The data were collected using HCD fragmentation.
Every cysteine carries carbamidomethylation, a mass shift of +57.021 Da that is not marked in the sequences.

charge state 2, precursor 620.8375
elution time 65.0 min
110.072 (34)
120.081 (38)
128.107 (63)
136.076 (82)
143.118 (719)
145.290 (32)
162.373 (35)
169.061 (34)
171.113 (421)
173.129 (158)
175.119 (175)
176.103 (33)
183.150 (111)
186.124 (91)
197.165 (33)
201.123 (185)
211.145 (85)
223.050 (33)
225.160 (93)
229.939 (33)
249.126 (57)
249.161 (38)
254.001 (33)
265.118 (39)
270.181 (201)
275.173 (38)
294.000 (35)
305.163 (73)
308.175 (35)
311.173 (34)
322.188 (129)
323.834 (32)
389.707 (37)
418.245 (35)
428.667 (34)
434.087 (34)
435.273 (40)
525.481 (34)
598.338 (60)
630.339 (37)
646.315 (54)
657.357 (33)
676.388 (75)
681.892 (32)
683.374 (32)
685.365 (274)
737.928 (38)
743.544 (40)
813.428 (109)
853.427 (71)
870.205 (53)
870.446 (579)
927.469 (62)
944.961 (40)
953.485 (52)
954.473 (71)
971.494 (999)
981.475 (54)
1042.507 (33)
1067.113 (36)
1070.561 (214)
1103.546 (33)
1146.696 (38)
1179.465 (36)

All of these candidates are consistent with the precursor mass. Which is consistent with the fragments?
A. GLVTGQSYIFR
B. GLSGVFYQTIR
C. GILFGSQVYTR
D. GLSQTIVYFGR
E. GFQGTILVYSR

Choice A, GLVTGQSYIFR. Match counts for b and y ions: 11 for A, 4 for B, 3 for C, 3 for D and 1 for E.

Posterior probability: 0.99
Ion assignments: 120.08 is imm. F; 136.08 is imm. Y; 143.12 is a2; 171.11 is b2; 173.13 is int(VT-CO); 175.12 is y1; 201.12 is int(VT); 270.18 is b3; 305.16 is y2-NH3; 322.19 is y2; 418.25 is y3-NH3; 435.27 is y3; 598.34 is y4; 685.37 is y5; 813.43 is y6; 853.43 is y7-NH3; 870.45 is y7; 953.49 is y8-H2O; 954.47 is y8-NH3; 971.49 is y8; 1070.56 is y9